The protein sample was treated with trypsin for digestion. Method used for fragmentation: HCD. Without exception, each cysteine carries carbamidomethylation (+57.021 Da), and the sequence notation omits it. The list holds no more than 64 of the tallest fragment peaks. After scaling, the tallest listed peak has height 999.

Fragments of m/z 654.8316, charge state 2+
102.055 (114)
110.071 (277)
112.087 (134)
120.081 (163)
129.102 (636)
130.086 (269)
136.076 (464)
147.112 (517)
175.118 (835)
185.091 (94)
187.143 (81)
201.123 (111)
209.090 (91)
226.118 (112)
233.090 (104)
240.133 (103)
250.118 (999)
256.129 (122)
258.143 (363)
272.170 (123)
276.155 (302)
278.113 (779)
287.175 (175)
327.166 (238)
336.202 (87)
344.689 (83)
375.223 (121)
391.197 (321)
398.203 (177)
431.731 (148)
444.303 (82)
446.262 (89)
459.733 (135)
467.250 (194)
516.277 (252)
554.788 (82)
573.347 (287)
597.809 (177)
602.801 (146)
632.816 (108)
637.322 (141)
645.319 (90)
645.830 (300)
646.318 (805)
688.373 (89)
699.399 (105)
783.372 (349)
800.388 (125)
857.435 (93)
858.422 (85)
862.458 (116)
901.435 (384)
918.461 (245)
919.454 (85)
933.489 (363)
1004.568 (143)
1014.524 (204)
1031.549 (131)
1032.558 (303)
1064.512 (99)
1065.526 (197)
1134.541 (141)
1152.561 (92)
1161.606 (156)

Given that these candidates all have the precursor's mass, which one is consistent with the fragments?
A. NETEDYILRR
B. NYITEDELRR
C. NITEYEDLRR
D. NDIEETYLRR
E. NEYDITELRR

Chosen: B (NYITEDELRR). Counting the matched b and y ions gives 4 for A, 13 for B, 6 for C, 4 for D and 5 for E.

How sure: confident, 99%
Fragment annotation:
mz,ion
250.118,a2
175.118,y1
646.318,prec-17^2
278.113,b2
136.076,imm Y
901.435,y7-17
391.197,b3
645.830,prec-18^2
573.347,y4
516.277,y8^2
918.461,y7
1014.524,y8-17
597.809,y9^2
1134.541,b9
459.733,y7^2
112.087,imm R-17
1031.549,y8
800.388,y6-17
102.055,imm E
688.373,y5
344.689,y5^2
444.303,y3
Likely interfering peptide: LRGQPFYAVEK, 2+, precursor 654.36. Ions: y1 147.112, y2 276.155, y3 375.223, y4 446.262, b7 862.458, b8 933.489, b9 1032.558, b10 1161.606